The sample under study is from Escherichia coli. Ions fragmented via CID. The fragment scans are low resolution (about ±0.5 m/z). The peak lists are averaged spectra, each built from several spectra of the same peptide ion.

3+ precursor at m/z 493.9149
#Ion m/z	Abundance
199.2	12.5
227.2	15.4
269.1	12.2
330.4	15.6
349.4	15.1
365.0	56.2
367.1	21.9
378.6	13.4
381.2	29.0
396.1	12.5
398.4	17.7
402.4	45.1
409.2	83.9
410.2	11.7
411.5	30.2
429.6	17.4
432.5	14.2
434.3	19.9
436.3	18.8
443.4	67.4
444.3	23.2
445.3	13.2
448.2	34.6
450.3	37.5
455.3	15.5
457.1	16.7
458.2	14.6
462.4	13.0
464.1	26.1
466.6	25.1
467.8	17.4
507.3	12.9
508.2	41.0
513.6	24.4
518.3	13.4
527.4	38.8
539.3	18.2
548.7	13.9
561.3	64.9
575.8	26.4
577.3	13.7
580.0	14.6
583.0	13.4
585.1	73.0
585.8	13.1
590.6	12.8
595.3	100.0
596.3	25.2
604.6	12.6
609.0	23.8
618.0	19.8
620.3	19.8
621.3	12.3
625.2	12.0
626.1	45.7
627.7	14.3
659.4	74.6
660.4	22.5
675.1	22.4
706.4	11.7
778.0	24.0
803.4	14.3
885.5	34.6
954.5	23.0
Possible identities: {"LPYVWPESVSM[Oxidation]R": "probable"}
Monoisotopic mass: 1478.7228 Da
Bonds covered: 5 of 11
Source protein: Acetolactate synthase isozyme 3 large subunit (ilvI, P00893)
Taxon: Escherichia coli
Peak identities:
m/z 595.3: y5+
m/z 409.2: y3+
m/z 659.4: b5+
m/z 443.4: b7++
m/z 508.2: y4+
m/z 527.4: b9-H2O++
m/z 885.5: b7+
m/z 411.5: y7++
m/z 596.3: y5+ isotope
m/z 954.5: b8-H2O+
m/z 660.4: b5+ isotope
m/z 455.3: b4-H2O+
m/z 580.0: b10++
m/z 577.3: y5-H2O+
m/z 410.2: y3+ isotope